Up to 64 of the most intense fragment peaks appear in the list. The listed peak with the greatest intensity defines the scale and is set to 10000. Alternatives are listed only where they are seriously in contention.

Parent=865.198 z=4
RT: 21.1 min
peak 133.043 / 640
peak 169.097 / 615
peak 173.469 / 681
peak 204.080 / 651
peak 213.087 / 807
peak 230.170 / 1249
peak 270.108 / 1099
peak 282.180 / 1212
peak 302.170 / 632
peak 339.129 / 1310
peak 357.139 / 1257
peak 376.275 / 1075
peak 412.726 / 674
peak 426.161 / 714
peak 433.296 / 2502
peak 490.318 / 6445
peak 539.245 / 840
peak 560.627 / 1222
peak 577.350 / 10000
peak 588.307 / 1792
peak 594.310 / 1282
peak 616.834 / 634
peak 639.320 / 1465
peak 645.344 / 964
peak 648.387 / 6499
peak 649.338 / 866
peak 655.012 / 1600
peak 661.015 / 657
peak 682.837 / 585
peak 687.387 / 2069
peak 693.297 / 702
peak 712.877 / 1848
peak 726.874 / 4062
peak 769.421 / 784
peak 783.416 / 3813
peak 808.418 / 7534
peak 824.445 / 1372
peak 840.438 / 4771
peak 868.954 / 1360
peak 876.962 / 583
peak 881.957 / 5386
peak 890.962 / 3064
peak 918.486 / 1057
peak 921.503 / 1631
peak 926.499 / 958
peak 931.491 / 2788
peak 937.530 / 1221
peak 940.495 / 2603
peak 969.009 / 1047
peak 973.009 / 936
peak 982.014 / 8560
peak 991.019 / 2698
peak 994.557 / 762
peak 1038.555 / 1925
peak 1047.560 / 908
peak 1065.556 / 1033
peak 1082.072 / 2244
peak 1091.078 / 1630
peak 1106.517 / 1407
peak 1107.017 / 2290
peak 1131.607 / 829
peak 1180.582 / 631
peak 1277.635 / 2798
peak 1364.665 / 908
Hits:
#1 (tmt)-LQTDHIGHTGYINTVTISPDGSLC(cam)ASGGK(tmt) - 99%
Molecular formula: C143[13C]8H243N39[15N]2O49S; Calculated monoisotopic mass: 3456.7713 Da; Intensity explained: 82%; Cleavages seen: 24 of 28; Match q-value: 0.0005; Taxon: Chaetomium thermophilum; Residues the ladder does not order: L1-D4, G21-S22
Identified fragments:
376.275  y(1)+
433.296  y(2)+
490.318  y(3)+
577.350  y(4)+
648.387  y(5)+
808.418  y(6)+
921.503  y(7)+
1065.556  y(9)+
1180.582  y(10)+
1277.635  y(11)+
639.320  y(11)++
1364.665  y(12)+
682.837  y(12)++
687.387  b(4)+
824.445  b(5)+
412.726  b(5)++
937.530  b(6)+
994.557  b(7)+
1131.607  b(8)+
616.834  b(9)++
645.344  b(10)++
726.874  b(11)++
783.416  b(12)++
840.438  b(13)++
560.627  b(13)+++
890.962  b(14)++
594.310  b(14)+++
940.495  b(15)++
991.019  b(16)++
661.015  b(16)+++
1047.560  b(17)++
1091.078  b(18)++
881.957  b(14)-H2O++
931.491  b(15)-H2O++
982.014  b(16)-H2O++
1038.555  b(17)-H2O++
1082.072  b(18)-H2O++
213.087  internal-PD
270.108  internal-PDG
302.170  internal-TVT
357.139  internal-SPDG
133.043  immonium C(cam)
230.170  tag ion

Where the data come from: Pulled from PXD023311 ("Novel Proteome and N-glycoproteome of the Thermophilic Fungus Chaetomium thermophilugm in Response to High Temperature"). This sample is of Thermochaetoides thermophila origin. Recorded for this sample: strain: CGMCC 3.17990; material: mycelium; medium: CCM medium; time: 3 days growth; temperature: 30, 50 and 55 °C mixed in one TMT set; fraction: 16. The peptides come from proteins digested with trypsin. Spectra from Q Exactive Plus, fragmentation method HCD.